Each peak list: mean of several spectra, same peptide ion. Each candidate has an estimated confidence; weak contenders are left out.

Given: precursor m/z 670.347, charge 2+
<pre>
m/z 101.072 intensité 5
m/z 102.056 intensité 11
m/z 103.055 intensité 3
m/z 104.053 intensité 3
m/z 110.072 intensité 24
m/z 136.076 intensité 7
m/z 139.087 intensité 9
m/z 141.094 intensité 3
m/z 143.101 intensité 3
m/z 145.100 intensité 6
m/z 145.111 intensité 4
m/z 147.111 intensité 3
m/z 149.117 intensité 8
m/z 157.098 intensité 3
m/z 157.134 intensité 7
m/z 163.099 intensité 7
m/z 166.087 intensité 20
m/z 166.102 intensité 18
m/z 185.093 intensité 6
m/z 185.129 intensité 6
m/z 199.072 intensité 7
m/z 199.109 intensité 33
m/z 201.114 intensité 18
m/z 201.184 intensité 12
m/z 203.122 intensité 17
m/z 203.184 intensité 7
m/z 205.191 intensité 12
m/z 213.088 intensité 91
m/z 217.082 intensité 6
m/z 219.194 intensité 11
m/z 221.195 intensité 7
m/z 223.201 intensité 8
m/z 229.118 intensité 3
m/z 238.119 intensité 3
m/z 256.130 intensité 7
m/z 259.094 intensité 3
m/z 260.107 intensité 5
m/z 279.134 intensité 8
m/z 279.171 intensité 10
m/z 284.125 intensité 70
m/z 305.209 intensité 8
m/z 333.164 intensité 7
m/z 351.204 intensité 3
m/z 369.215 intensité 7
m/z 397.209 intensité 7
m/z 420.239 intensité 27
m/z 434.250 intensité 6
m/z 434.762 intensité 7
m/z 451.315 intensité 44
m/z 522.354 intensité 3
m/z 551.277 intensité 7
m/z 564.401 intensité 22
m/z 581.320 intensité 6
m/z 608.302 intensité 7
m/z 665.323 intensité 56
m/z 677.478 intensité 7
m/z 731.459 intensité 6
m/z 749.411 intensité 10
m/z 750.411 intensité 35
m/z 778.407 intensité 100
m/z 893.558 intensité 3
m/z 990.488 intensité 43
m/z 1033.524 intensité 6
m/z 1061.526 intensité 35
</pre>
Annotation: 104.053 -> immonium M; 166.087 -> y1; 279.171 -> y2; 284.125 -> internal PDA; 305.209 -> intact tag; 397.209 -> internal LPDA; 420.239 -> b1; 551.277 -> b2; 608.302 -> b3; 665.323 -> b4; 750.411 -> a5; 778.407 -> b5; 990.488 -> b7; 1033.524 -> a8; 1061.526 -> b8
Sequence: [iTRAQ8plex]-DMGGLPDALF (high, 99%)
Modified residues: an iTRAQ 8-plex tag on the N-terminus
Elemental formula: C53[13C]7H94N13[15N]O18S
Matched intensity: 45%
Protein: Small ribosomal subunit protein uS2 (rpsB, P0A7V0)
Species: Escherichia coli
Order taken from the database: P6-D7

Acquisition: The analysed material came from Escherichia coli. Fragmentation | HCD.